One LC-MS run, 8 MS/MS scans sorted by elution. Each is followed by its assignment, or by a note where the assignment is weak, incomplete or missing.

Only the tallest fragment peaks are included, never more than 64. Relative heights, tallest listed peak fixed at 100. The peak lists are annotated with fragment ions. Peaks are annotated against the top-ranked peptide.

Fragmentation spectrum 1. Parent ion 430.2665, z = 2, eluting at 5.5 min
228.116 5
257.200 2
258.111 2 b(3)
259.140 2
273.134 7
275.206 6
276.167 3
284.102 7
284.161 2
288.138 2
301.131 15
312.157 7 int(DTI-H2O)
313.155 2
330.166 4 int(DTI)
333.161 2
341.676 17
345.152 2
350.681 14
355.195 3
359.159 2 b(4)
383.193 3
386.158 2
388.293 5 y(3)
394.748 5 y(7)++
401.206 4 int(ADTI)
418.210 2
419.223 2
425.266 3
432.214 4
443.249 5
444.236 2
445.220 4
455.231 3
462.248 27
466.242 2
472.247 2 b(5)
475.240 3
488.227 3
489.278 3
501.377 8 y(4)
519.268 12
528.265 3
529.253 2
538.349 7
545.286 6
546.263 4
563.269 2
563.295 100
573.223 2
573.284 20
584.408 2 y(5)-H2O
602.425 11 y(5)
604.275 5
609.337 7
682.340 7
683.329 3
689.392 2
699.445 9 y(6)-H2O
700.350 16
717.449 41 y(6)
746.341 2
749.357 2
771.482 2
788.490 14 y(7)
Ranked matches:
- AADTIVK(me)K (unlikely)

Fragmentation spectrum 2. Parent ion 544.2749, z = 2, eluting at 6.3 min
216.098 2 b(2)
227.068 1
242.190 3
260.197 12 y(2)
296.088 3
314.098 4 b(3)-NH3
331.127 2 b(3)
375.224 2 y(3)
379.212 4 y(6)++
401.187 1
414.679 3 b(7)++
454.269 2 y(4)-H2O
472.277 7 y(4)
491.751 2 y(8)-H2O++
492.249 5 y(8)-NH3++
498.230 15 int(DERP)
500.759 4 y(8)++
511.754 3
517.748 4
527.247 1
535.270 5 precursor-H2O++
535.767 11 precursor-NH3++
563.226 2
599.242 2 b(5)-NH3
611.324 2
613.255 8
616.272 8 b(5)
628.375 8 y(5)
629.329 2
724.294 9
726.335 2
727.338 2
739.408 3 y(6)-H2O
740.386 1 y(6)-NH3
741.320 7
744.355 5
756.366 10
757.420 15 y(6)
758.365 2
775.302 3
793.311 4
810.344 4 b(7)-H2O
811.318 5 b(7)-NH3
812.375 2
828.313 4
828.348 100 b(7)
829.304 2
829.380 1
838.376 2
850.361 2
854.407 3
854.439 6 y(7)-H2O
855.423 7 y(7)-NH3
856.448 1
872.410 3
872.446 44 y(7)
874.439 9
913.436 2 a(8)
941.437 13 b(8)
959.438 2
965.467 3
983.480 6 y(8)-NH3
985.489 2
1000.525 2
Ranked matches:
- SQDERPDIK (confident)
Peptide ends: one end was not made by the enzyme

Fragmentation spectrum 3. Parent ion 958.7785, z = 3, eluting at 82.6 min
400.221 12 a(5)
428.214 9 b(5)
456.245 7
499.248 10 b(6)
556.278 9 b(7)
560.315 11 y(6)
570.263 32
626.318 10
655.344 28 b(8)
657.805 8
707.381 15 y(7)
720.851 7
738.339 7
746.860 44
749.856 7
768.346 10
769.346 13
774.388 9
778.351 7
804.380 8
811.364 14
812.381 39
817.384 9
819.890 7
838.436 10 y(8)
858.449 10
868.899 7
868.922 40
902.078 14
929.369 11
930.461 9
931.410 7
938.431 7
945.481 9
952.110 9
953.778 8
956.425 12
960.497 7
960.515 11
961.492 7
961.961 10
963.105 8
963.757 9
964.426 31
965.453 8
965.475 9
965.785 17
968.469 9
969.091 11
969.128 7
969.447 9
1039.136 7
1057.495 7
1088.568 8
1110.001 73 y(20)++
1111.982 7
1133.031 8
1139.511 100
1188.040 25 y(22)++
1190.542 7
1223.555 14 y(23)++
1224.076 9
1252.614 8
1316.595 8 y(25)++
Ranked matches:
- AVAGEAGVPFFHTSGSEFDEMFVGTGAR picked at isotope +1 (probable)

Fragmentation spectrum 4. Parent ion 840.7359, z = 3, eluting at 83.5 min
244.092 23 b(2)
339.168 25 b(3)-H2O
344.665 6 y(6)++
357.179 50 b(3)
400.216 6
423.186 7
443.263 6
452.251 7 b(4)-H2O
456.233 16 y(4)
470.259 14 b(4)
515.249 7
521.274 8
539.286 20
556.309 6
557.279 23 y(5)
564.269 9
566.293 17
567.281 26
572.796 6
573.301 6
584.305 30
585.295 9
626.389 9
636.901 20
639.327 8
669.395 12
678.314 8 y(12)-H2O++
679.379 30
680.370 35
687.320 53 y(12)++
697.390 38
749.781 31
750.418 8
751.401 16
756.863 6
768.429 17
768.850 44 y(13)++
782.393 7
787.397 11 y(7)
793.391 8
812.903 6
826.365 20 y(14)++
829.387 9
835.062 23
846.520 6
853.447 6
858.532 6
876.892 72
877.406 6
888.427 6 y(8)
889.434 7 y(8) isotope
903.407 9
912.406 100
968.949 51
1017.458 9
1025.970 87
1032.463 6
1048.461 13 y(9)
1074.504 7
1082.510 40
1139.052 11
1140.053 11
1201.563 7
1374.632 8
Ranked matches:
- ENLLVLAN(deam)DYPDIC(cam)TVMTHSGR picked at isotope +1 (likely)
- ENLLVLANDYPDIC(cam)TVMTHSGR picked at isotope +2 (unlikely)
Deamidation and a 13C precursor both add about 1 Da.

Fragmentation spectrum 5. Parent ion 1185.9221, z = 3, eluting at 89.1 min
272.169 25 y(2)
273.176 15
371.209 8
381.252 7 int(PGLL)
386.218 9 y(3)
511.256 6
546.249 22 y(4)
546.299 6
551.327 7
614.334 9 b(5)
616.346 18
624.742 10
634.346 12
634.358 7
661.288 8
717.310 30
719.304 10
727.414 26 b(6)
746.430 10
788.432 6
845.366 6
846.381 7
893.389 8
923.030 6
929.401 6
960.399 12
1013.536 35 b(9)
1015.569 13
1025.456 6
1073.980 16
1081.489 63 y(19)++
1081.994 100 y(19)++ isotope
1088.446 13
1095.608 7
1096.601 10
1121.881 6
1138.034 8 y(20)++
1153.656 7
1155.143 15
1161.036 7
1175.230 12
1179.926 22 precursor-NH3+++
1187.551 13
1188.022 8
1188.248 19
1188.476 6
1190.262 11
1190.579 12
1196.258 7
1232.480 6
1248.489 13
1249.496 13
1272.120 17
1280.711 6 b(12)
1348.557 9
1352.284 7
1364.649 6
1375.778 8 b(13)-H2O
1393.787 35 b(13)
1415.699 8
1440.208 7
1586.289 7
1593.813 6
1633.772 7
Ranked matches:
- IQQPFITNAPGLLPPLVATDFVC(cam)QDQ(deam)GSC(cam)NPR picked at isotope +1 (possible)
- IQQPFITNAPGLLPPLVATDFVC(cam)Q(deam)DQGSC(cam)NPR picked at isotope +1 (possible)

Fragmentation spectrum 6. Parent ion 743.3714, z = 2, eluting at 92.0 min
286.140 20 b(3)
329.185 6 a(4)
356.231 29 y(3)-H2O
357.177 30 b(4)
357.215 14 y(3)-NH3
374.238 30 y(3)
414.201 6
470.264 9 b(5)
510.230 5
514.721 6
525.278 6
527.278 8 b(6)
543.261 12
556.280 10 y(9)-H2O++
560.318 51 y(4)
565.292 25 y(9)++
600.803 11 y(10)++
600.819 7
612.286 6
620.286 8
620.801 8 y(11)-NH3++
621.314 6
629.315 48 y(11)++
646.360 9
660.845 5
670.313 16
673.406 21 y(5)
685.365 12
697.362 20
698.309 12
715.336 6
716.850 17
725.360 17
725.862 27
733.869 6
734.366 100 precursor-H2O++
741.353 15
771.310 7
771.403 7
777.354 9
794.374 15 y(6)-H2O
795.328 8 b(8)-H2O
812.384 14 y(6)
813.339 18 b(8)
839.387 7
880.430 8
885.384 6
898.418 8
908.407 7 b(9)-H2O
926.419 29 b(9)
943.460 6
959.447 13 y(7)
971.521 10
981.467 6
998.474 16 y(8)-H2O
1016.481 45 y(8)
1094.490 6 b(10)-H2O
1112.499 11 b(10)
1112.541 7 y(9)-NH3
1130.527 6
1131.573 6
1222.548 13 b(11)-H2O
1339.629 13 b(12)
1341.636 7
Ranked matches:
- DIGAIGFDLWQVK with an aluminium ion in place of three protons (+23.958 Da) (unlocalised) (probable)

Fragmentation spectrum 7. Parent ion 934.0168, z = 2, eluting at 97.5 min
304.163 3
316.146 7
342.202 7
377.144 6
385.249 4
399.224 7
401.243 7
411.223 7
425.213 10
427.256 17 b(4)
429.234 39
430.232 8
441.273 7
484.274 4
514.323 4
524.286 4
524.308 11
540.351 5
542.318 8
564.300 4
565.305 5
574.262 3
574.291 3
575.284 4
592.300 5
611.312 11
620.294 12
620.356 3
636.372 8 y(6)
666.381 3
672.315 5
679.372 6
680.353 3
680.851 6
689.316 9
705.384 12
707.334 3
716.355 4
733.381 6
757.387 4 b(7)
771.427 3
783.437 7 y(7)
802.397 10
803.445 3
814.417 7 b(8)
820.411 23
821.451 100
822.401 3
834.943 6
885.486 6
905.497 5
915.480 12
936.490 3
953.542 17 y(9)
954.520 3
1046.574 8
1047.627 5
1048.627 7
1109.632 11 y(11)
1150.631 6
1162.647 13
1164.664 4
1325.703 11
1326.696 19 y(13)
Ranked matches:
- VVLDIGC(cam)GVGIFSLFAAK picked at isotope +1 (probable)

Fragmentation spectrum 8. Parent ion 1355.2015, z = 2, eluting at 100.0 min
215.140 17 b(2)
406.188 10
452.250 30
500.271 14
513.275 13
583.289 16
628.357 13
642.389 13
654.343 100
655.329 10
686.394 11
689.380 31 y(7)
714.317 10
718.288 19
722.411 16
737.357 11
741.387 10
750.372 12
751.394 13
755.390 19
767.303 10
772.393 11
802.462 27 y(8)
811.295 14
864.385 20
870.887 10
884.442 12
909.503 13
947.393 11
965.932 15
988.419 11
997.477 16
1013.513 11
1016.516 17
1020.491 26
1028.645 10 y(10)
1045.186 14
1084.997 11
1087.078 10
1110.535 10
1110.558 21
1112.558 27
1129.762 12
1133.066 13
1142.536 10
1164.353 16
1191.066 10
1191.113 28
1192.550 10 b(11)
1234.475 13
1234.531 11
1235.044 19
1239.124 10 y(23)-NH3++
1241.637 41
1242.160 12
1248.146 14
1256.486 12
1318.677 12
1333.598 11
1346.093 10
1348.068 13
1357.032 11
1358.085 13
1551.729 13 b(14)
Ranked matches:
- TIFAGNVVTC(cam)EMVEELILSGADIVK picked at isotope +1 (likely)

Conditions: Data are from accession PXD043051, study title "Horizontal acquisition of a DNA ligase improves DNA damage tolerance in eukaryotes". The biological material was derived from Adineta vaga. Sample conditions: material: whole animal soluble protein extract. Proteins were digested with trypsin. For these measurements the instrument was timsTOF Pro.